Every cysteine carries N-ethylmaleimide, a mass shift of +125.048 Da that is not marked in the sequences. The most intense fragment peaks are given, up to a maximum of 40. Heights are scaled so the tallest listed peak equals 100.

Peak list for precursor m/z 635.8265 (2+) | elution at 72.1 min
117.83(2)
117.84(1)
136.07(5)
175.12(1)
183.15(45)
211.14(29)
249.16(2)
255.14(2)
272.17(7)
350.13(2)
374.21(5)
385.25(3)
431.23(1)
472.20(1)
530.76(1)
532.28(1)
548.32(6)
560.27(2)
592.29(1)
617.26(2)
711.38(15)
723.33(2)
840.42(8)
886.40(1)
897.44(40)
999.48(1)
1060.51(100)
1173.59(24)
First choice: PLYGEYYLPR [0.99]
Modified residues: none
Chemical formula: C62H87N13O16
Monoisotopic mass: 1269.6394 Da
Mass error: -0.7 ppm
Share of listed intensity explained: 97%
Specificity: one end was not made by the enzyme
Residues whose order the peaks leave open: none
Marked peaks: y1 175.12; y2 272.17; y3 385.25; y4 548.32; y5 711.38; y6 840.42; y7 897.44; y8 1060.51; y8^2+ 530.76; y9 1173.59; b2 211.14; b3 374.21; b4 431.23; b5 560.27; b6 723.33; b7 886.40; b8 999.48; y2-17 255.14; a2 183.15; a5 532.28; internal-YGE 350.13; Y immonium 136.07

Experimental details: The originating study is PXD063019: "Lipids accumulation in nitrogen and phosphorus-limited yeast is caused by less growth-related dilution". Species listed for the study: Yarrowia lipolytica and Rhodotorula toruloides. Recorded for this sample: strain: IFO0880; material: cells; method: label-free data-dependent acquisition, Orbitrap Fusion Lumos. Proteins were cut into peptides with trypsin. MS/MS fragmentation: HCD.